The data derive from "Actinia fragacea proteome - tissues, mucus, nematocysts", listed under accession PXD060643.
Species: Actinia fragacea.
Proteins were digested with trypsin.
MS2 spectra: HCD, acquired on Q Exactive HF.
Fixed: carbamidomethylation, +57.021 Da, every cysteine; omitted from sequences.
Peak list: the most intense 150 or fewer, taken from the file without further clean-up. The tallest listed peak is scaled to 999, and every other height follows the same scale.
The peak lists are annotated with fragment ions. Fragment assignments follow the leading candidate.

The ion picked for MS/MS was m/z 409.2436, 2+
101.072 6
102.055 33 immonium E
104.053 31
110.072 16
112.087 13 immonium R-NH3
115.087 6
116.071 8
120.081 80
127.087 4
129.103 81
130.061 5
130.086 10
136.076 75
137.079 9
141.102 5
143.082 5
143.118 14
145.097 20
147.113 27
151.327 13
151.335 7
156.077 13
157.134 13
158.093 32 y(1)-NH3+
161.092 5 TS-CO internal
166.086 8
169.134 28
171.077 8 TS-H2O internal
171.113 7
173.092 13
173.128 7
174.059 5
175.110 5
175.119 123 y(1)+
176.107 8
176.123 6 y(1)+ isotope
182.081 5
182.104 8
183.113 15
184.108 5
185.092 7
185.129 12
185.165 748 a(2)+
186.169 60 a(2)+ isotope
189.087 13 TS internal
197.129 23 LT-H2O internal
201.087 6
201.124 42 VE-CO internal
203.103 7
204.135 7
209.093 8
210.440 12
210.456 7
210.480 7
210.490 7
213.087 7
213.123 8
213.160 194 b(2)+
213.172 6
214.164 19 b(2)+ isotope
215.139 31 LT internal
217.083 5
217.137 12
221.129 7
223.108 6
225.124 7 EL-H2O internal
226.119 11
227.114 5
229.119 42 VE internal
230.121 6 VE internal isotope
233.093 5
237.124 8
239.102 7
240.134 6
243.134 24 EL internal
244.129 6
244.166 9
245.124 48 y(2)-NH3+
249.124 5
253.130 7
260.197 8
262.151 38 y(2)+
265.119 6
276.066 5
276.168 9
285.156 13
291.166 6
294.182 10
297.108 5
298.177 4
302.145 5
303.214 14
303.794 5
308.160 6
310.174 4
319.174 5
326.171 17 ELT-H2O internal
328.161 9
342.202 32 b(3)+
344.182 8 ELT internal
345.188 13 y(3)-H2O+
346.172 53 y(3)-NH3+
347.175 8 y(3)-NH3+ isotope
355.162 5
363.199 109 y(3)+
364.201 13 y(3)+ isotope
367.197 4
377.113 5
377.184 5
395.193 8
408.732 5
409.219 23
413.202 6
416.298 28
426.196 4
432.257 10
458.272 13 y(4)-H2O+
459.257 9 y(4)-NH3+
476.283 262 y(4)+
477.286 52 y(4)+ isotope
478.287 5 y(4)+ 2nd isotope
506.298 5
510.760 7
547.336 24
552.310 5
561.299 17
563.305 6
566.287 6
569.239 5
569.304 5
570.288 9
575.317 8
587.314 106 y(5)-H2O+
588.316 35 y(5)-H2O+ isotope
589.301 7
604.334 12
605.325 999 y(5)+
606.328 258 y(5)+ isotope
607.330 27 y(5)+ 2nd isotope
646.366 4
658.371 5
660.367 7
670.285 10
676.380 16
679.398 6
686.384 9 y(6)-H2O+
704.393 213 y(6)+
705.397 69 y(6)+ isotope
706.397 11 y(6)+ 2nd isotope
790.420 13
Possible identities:
- LVELTSR (near certain)
Modified residues: none
Error: +2.6 ppm
Share of listed intensity explained: 77%
Bond coverage: 6 of 6
Measured neutral mass: 816.473 Da